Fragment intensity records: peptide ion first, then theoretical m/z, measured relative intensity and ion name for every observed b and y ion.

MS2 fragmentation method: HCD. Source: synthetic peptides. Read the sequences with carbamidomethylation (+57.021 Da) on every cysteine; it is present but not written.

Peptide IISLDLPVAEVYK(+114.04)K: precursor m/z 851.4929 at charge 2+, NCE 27
147.113 5 y1
227.175 10 b2
314.207 8 b3
389.251 4 y2
524.295 12 y8++
542.318 19 b5
552.314 4 y3
651.382 6 y4
655.403 4 b6
738.409 8 y12++
780.425 6 y5
851.462 100 y6
950.531 3 y7
1047.583 74 y8
1160.667 11 y9
1275.694 14 y10
1475.810 15 y12

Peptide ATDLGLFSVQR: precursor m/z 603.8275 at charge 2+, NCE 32
173.092 9 b2
175.119 7 y1
288.119 32 b3
303.178 5 y2
401.203 2 b4
402.246 5 y3
458.225 5 b5
489.278 25 y4
571.309 2 b6
636.346 55 y5
749.430 22 y6
806.452 100 y7
919.536 20 y8
1034.563 26 y9

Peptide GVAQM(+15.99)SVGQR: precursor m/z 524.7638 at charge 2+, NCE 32
157.097 47 b2
175.119 24 y1
228.134 17 b3
303.178 7 y2
356.193 6 b4
360.199 67 y3
411.200 28 y7++
446.719 41 y8++
459.267 26 y4
496.253 3 y9++
503.228 4 b5
546.299 71 y5
590.260 3 b6
693.335 100 y6
821.393 33 y7
892.431 50 y8

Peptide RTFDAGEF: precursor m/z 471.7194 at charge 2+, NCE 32
166.086 100 y1
258.156 2 b2
260.629 2 b4++
296.148 1 b5++
405.224 4 b3
520.251 73 b4
591.289 22 b5
648.310 75 b6
777.353 92 b7

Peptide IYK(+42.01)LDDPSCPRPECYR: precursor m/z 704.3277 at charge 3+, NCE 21
277.155 11 b2
447.260 38 b3
489.235 2 y7++
560.344 9 b4
661.292 50 y10++
675.371 3 b5
718.806 16 y11++
776.319 67 y12++
790.398 8 b6
832.861 100 y13++
917.914 76 y14++
999.446 6 y15++

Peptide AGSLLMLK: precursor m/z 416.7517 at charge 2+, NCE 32
129.066 52 b2
147.113 62 y1
216.098 24 b3
260.197 79 y2
309.206 3 y5++
329.182 4 b4
391.237 67 y3
442.266 2 b5
504.321 100 y4
617.405 31 y5
704.438 41 y6
761.459 63 y7

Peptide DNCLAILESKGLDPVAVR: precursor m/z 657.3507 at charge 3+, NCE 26
175.119 2 y1
230.077 15 b2
271.176 7 y5++
328.690 2 y6++
345.224 2 y3
390.108 29 b3
444.293 1 y4
477.790 4 y9++
503.192 8 b4
521.306 13 y10++
541.346 39 y5
574.229 11 b5
585.828 16 y11++
601.298 2 b11++
642.370 59 y12++
656.373 12 y6
687.313 5 b6
698.912 55 y13++
734.430 100 y14++
769.457 2 y7
790.972 51 y15++
800.397 1 b7
826.478 16 y8
870.987 36 y16++
954.573 2 y9
1041.605 5 y10
1170.648 2 y11
1201.588 2 b11

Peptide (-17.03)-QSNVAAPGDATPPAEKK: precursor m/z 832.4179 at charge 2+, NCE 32
147.113 2 y1
199.071 2 b2
275.208 4 y2
313.114 29 b3
404.250 1 y3
412.183 100 b4
475.287 1 y4
483.220 66 b5
554.257 8 b6
555.793 24 y11++
572.340 6 y5
591.312 7 y12++
626.830 1 y13++
669.393 71 y6
770.441 8 y7
841.478 9 y8
956.505 3 y9
1013.526 7 y10
1110.579 84 y11
1181.616 17 y12
1252.653 11 y13

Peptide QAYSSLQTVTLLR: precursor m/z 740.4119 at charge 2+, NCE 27
175.119 20 y1
200.103 54 b2
288.203 16 y2
363.166 45 b3
401.287 17 y3
415.758 2 y7++
450.198 8 b4
472.300 2 y8++
502.335 59 y4
515.816 1 y9++
537.230 3 b5
559.332 3 y10++
601.403 29 y5
640.864 9 y11++
650.314 5 b6
702.451 81 y6
778.373 3 b7
830.509 100 y7
879.421 1 b8
943.594 45 y8
978.489 4 b9
1030.625 54 y9
1117.658 79 y10
1280.721 72 y11
1351.758 8 y12

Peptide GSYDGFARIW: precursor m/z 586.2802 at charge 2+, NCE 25
145.061 9 b2
205.097 35 y1
308.124 6 b3
318.181 20 y2
375.208 2 y6++
423.151 23 b4
427.693 6 b8++
474.282 23 y3
480.173 5 b5
484.235 2 b9++
514.253 35 y8++
545.319 60 y4
557.769 3 y9++
627.241 7 b6
692.388 29 y5
698.278 2 b7
749.409 100 y6
854.379 26 b8
864.436 93 y7
967.463 34 b9
1027.500 15 y8

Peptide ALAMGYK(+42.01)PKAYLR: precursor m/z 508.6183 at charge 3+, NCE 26
175.119 1 y1
185.128 17 b2
256.166 7 b3
459.282 3 y7++
540.814 4 y8++
569.324 40 y9++
634.845 38 y10++
670.363 100 y11++
726.905 2 y12++
747.451 15 y6
917.557 2 y7
1137.641 2 y9

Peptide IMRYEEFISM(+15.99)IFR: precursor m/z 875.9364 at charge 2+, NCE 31
175.119 100 y1
245.132 14 b2
322.187 15 y2
401.233 46 b3
435.271 17 y3
693.339 33 b5
822.381 46 b6
929.491 18 y7
969.450 19 b7
1058.534 14 y8
1082.534 17 b8
1187.577 19 y9
1350.640 21 y10
1576.754 19 b12